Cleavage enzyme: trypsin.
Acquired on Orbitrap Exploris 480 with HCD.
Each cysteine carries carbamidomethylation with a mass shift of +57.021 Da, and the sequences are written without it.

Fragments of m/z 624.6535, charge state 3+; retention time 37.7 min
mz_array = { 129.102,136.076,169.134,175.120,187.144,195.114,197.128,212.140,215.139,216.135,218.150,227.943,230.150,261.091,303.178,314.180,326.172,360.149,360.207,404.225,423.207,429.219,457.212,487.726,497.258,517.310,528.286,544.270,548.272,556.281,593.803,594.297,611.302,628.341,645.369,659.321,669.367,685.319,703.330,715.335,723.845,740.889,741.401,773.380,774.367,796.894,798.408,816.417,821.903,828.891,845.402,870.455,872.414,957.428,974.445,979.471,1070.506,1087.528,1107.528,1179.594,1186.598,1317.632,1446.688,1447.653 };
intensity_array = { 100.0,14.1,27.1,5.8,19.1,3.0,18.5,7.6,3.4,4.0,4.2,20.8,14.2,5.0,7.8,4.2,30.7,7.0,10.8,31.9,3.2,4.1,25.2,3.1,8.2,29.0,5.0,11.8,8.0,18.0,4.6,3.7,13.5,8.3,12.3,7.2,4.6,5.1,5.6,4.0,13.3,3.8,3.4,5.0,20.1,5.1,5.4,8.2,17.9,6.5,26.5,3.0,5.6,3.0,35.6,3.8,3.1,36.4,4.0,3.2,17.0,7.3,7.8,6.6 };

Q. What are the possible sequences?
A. TKPVEMVIEAYNHGQR [98%]

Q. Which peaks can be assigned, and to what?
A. imm(Y) = 136.076, y1 = 175.120, b2-H2O = 212.140, b2 = 230.150, y2 = 303.178, PVE internal = 326.172, y7^2+ = 423.207, PVEM internal = 457.212, y8^2+ = 487.726, y4 = 497.258, y9^2+ = 544.270, y14^3+ = 548.272, PVEMV internal = 556.281, y10^2+ = 593.803, y5 = 611.302, y11^2+ = 659.321, PVEMVI internal = 669.367, y12-NH3^2+ = 715.335, y12^2+ = 723.845, y13^2+ = 773.380, y6 = 774.367, y14^2+ = 821.903, y7 = 845.402, y8 = 974.445, y9-NH3 = 1070.506, y9 = 1087.528, y10 = 1186.598, y11 = 1317.632, y12 = 1446.688